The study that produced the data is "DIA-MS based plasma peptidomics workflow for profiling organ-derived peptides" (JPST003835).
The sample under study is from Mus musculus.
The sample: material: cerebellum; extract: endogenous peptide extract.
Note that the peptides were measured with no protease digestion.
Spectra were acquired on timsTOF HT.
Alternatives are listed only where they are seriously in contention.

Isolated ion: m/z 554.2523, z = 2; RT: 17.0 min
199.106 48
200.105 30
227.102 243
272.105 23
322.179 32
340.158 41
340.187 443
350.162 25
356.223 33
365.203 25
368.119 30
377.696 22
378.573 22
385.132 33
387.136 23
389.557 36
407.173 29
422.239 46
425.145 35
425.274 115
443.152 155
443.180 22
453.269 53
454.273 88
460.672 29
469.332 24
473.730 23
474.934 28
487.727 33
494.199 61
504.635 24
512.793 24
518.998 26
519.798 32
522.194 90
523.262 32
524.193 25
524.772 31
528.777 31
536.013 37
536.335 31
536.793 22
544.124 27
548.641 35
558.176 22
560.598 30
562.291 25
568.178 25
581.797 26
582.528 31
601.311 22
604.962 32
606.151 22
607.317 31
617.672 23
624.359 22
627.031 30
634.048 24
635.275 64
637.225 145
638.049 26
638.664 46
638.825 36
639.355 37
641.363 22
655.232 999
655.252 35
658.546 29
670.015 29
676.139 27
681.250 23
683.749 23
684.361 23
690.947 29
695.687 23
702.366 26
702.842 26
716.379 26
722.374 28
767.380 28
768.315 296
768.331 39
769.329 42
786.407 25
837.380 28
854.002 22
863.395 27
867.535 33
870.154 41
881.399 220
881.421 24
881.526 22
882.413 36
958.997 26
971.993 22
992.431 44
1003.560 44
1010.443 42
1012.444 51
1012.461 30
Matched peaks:
a(2)+ 199.106
b(2)+ 227.102
b(3)-H2O+ 322.179
b(3)+ 340.187
y(3)-H2O+ 368.119
int PDGD 385.132
y(4)-H2O+ 425.145
a(4)+ 425.274
y(4)+ 443.152
b(4)+ 453.269
b(9)++ 487.727
int PDGDH 522.194
y(5)+ 558.176
y(6)-H2O+ 637.225
y(6)+ 655.232
b(7)+ 722.374
y(7)+ 768.315
y(8)-H2O+ 863.395
y(8)+ 881.399
y(9)-H2O+ 992.431
y(9)+ 1010.443
Possible sequences:
1. PEILPDGDHD (confidence 0.99)
Modified residues: none; Error: +1.8 ppm; Bond coverage: 8 of 9; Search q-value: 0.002; Neutral mass: 1106.490 Da; Stretches of unproven order: D8-H9